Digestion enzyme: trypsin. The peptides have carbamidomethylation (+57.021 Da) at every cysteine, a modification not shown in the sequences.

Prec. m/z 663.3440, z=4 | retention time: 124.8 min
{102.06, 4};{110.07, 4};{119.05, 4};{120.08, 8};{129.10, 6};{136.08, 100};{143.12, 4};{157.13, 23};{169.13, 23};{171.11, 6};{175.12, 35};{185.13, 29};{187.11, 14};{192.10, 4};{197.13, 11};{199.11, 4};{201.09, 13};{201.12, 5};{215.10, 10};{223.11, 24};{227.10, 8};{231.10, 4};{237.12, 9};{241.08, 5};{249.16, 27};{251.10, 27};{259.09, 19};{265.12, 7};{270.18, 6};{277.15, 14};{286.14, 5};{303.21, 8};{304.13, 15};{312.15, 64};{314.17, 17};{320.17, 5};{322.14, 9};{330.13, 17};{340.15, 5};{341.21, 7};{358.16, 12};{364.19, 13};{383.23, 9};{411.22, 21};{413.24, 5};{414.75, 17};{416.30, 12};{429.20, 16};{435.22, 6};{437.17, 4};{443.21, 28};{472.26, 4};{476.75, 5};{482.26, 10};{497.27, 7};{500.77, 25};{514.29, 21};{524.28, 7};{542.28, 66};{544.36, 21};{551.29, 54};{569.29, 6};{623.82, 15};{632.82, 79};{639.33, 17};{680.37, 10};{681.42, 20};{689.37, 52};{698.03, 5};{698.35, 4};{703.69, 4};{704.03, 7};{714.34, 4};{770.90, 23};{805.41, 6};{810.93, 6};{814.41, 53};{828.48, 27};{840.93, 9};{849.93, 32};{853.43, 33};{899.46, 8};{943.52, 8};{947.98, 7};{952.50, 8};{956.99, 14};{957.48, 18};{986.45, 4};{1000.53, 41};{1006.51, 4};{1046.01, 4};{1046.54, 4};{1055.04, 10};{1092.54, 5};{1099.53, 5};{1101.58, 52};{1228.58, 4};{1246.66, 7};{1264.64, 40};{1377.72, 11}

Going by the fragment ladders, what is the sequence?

The neutral mass of the precursor (m/z 663.3440, 4+) is 2649.347 Da.

We read the y series from the C-terminus, starting from water plus a proton (19.018):
y1 175.12: +156.10 = R
y2 303.21: +128.09 = K
y3 416.30: +113.09 = L/I
y4 544.36: +128.06 = Q
y5 681.42: +137.06 = H
y6 828.48: +147.06 = F
y7 943.52: +115.04 = D
y8 1000.53: +57.01 = G
y9 1101.58: +101.05 = T
y10 1264.64: +163.06 = Y
y11 1377.72: +113.08 = L/I
What remains between the final y ion and the whole peptide (MH+)? 1272.63 = a stretch of undetermined residues

b series, N-terminal residue first, counted from a proton (1.007):
b2 185.13: +184.12 = a gap consistent with A + L/I
b3 314.17: +129.04 = E
b4 443.21: +129.04 = E
b5 542.28: +99.07 = V
b6 639.33: +97.05 = P
b8 853.43: +214.10 = a gap consistent with D + V
b9 952.50: +99.07 = V

The complement of y 1377.72 lies 321.14 from b 952.50: a stretch of undetermined residues

That gives <184.12>EEVP<214.10>V<321.14>LYTGDFHQLKR; these steps do not settle the rest. Any L could be I.

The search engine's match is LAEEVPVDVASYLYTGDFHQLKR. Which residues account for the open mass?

LA weighs 184.121, for the gap of 184.12.
VD weighs 214.095, for the gap of 214.10.
ASY weighs 321.132, for the gap of 321.14.
Total: 2649.344 Da calculated, 2649.347 Da from the precursor.

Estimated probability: 99%
Peak annotations:
136.08	Imm-Y
632.82	y10++
542.28	b5
312.15	PVD internal
551.29	y9++
814.41	y13++
1101.58	y9
689.37	y11++
1000.53	y8
1264.64	y10
175.12	y1
853.43	b8
849.93	y14++
185.13	b2
443.21	b4
828.48	y6
249.16	YL-CO internal
251.10	SY internal
500.77	y8++
223.11	SY-CO internal
770.90	y12++
169.13	VP-CO internal
157.13	a2
514.29	a5
544.36	y4
411.22	VPVD internal
681.42	y5
259.09	EE internal
957.48	y16++ 13C
330.13	AEE internal
314.17	b3
639.33	b6
414.75	y6++
429.20	AEEV internal
304.13	ASY-H2O internal
623.82	y10-H2O++
956.99	y16++
277.15	YL internal
187.11	VD-CO internal
364.19	SYL internal
201.09	AE internal
416.30	y3
358.16	EEV internal
197.13	VP internal
1377.72	y11
680.37	y11-H2O++
482.26	PVDVA internal
215.10	VD internal
1055.04	y18++
322.14	ASY internal
237.12	YT-CO internal
840.93	y14-H2O++
952.50	b9
943.52	y7
120.08	Imm-F
899.46	y15++
303.21	y2
265.12	YT internal
341.21	y5++
704.03	y18+++ 13C
947.98	y16-H2O++
569.29	PVDVAS internal
805.41	y13-H2O++
435.22	ASYL internal
171.11	VA internal
286.14	DVA internal
340.15	EEV-H2O internal
241.08	EE-H2O internal
110.07	Imm-H
143.12	VA-CO internal
703.69	y18+++
102.06	Imm-E
231.10	EE-CO internal
1006.51	y17++
472.26	y7++
437.17	YTGD internal